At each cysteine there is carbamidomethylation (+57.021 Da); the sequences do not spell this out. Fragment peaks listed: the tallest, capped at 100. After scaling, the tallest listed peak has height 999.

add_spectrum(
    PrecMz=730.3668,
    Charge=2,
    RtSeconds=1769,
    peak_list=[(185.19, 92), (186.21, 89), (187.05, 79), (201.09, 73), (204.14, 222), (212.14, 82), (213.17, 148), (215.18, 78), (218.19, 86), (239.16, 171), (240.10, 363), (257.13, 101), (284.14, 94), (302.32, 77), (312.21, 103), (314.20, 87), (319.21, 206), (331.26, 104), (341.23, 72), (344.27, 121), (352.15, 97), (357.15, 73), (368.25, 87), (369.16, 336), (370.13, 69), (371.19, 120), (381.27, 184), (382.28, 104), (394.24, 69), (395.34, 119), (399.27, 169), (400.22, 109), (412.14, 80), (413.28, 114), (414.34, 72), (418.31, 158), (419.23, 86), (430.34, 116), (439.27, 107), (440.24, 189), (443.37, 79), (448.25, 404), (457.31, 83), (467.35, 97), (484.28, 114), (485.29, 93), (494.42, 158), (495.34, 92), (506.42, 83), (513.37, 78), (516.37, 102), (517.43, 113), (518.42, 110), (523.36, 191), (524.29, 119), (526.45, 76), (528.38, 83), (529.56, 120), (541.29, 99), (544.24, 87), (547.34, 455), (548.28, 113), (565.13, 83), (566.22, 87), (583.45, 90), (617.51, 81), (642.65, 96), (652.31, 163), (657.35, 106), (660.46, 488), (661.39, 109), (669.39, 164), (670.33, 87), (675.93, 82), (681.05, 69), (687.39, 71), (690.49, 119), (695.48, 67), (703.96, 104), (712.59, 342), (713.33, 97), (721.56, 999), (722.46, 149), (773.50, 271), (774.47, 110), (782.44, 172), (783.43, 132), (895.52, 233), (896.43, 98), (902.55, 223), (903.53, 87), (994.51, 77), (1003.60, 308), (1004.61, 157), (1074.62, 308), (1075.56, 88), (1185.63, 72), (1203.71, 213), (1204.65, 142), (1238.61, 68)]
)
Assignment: QQEATEIIVEDGK [very high, 99%]
Elemental formula: C61H102N16O25
Monoisotopic mass: 1458.7202 Da
Explained intensity: 53%
Bond coverage: 10 of 12
What each peak is: y2+ 204.14 | b2-H2O+ 239.16 | b2-NH3+ 240.10 | b2+ 257.13 | y3-NH3+ 302.32 | y3+ 319.21 | b3-H2O+ 368.25 | b3-NH3+ 369.16 | b3-NH3+ isotope 370.13 | b4-H2O+ 439.27 | b4-NH3+ 440.24 | y4+ 448.25 | b4+ 457.31 | b5-NH3+ 541.29 | y5+ 547.34 | y5+ isotope 548.28 | y6+ 660.46 | y6+ isotope 661.39 | b6-H2O+ 669.39 | b6+ 687.39 | parent-H2O++ 721.56 | y7+ 773.50 | y7+ isotope 774.47 | b7-H2O+ 782.44 | b8-H2O+ 895.52 | b8-H2O+ isotope 896.43 | y8+ 902.55 | y8+ isotope 903.53 | b9-H2O+ 994.51 | y9+ 1003.60 | y9+ isotope 1004.61 | y10+ 1074.62 | y10+ isotope 1075.56 | y11-H2O+ 1185.63 | y11+ 1203.71 | y11+ isotope 1204.65 | b11-H2O+ 1238.61

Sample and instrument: Sample conditions: organism: enrichment culture (Acetobacterium wieringae and Comamonas sp.); material: cells; medium: H2/bicarbonate minimal medium; treatment: isoprene; time: 10 days. The sample was digested using trypsin. Fragment spectra were generated by HCD and measured on Orbitrap Fusion Lumos. MS2 resolution: low (0.5 m/z tolerance).